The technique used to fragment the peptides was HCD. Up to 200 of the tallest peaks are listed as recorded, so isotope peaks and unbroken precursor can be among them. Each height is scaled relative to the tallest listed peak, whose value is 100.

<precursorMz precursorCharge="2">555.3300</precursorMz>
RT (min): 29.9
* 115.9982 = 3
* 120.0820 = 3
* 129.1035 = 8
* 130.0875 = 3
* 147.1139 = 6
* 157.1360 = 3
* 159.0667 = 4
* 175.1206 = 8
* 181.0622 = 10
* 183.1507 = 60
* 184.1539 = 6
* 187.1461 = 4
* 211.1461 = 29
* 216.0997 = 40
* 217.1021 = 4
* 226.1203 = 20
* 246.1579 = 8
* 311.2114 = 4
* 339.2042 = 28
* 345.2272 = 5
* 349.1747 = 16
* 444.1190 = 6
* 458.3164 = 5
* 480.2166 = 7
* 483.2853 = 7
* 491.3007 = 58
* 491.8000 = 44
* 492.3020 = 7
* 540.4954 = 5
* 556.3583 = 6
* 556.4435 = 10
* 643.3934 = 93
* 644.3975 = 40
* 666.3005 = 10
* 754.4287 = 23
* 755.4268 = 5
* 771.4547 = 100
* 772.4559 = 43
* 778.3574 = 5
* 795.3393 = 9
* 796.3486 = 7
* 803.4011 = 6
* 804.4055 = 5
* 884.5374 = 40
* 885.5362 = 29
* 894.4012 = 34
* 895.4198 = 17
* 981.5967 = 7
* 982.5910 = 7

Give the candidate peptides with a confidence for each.
  GAPLQGQLVAR | almost certain, 99%

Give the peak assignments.
771.45: y7; 643.39: y6; 183.15: int. PL-CO; 491.30: y9++; 491.80: y9++ M+1; 772.46: y7 M+1; 644.40: y6 M+1; 884.54: y8; 211.15: int. PL; 885.54: y8 M+1; 339.20: b4; 754.43: y7-NH3; 226.12: b3; 246.16: y2; 175.12: y1; 492.30: y9++ M+2; 981.60: y9; 184.15: int. PL-CO M+1; 755.43: y7-NH3 M+1; 345.23: y3; 458.32: y4; 311.21: a4